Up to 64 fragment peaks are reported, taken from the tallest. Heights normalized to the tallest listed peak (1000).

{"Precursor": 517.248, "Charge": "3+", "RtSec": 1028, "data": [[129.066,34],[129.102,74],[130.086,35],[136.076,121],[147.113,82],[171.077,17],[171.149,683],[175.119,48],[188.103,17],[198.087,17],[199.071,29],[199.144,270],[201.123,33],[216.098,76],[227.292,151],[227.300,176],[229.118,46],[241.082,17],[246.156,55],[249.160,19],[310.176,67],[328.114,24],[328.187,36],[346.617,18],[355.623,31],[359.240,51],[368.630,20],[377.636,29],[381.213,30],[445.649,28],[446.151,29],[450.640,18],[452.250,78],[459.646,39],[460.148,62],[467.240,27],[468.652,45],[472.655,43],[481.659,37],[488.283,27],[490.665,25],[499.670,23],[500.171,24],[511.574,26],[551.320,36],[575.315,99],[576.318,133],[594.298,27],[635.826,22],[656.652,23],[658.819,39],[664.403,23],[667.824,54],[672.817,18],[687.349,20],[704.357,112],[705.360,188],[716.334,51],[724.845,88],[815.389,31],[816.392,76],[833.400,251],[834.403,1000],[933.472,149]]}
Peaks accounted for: {"147.113": "y1 +K", "310.176": "y2 +Y", "381.213": "y3 +A", "452.250": "y4 +A", "551.320": "y5 +V", "664.403": "y6 +L", "667.824": "y11++", "724.845": "y12++ +N", "216.098": "b2 +TN", "129.102": "y1-H2O", "130.086": "y1-NH3", "635.826": "y11-CH4SO++", "658.819": "y11-H2O++", "716.334": "y12-NH3++", "198.087": "b2-H2O", "199.071": "b2-NH3", "328.114": "b3-NH3", "188.103": "a2", "511.574": "precursor-NH3+++", "136.076": "Y immonium"}
Matches:
#1 TNEQM(+15.99)HQ(+0.98)LVAAYK	0.50
#2 TNEQ(+0.98)M(+15.99)HQLVAAYK	0.45
The site of the modification is ambiguous.
Taxon: Homo sapiens
Measured neutral mass: 1548.722 Da

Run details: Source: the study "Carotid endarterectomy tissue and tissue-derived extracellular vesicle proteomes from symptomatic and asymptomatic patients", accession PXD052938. Species of origin: Homo sapiens. Proteins were cut into peptides with trypsin. These are HCD spectra acquired on Orbitrap Exploris 480.